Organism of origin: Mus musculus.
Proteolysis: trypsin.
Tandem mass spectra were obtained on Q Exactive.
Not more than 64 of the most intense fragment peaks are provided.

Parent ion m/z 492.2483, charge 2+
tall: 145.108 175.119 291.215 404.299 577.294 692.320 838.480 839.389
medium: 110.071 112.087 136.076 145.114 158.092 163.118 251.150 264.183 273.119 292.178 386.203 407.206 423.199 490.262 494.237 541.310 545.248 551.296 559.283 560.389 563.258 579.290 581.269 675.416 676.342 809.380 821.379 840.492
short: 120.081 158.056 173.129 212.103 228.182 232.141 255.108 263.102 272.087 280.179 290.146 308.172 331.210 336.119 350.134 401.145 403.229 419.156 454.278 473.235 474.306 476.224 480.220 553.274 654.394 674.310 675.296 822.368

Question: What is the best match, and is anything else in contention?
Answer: (+144.10)-FDSSLDR
How sure: firm

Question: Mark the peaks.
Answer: Imm-R-NH3 112.087 | Imm-F 120.081 | cleaved tag 145.108 | y1-NH3 158.092 | y1 175.119 | a1 264.183 | y2-NH3 273.119 | y2 290.146 | b1 292.178 | y3-NH3 386.203 | y3 403.229 | b2 407.206 | y4-NH3 473.235 | b3-H2O 476.224 | y4 490.262 | b3 494.237 | a4 553.274 | y5-H2O 559.283 | b4-H2O 563.258 | y5 577.294 | b4 581.269 | y6-H2O 674.310 | y6-NH3 675.296 | b5-H2O 676.342 | y6 692.320 | b6 809.380

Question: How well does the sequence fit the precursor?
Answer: Taking 492.2494 as the calculated m/z, the error equals -2.1 ppm.